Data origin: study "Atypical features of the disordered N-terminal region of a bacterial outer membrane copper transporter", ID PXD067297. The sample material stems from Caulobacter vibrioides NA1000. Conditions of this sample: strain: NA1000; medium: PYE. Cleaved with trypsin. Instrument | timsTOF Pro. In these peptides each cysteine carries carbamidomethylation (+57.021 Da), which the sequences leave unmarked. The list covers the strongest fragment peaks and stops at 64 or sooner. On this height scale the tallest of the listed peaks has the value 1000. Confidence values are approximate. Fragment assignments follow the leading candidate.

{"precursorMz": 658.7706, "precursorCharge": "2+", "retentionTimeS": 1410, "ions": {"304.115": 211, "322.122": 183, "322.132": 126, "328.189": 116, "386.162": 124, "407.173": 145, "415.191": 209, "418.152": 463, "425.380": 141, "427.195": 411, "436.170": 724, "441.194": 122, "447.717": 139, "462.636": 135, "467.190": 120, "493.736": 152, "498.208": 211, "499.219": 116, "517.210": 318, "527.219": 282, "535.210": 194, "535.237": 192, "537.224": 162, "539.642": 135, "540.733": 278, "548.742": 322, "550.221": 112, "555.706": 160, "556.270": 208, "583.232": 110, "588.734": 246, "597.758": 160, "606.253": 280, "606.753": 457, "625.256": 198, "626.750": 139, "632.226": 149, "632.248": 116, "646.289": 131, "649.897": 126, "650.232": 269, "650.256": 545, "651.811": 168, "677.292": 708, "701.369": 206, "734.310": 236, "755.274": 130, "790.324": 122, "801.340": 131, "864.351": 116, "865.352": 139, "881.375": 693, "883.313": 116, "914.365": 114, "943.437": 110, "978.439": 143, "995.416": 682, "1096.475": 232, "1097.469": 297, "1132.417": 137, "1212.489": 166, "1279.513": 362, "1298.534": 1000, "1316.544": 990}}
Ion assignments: y3-H2O (304.115), y3 (322.122), b4 (415.191), y4-H2O (418.152), y4 (436.170), b8(2+) (441.194), int FDGF (467.190), b9(2+) (498.208), b10(2+) (548.742), y5 (583.232), b11(2+) (606.253), p-NH3(2+) (650.256), b6 (677.292), b7 (734.310), y7 (755.274), b8-NH3 (864.351), b8 (881.375), b9 (995.416), b10 (1096.475), b10+i (1097.469), p (1316.544)
Rank 1: GKNDFDGFNTDS
Confidence: 99%
Modified residues: none
Chemical formula: C55H77N15O23
Theoretical neutral mass: 1315.5317 Da
Explained intensity: 47%
Backbone bonds with an ion: 8 of 11
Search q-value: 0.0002
Measured neutral mass: 1315.527 Da
Order taken from the database: G1-D4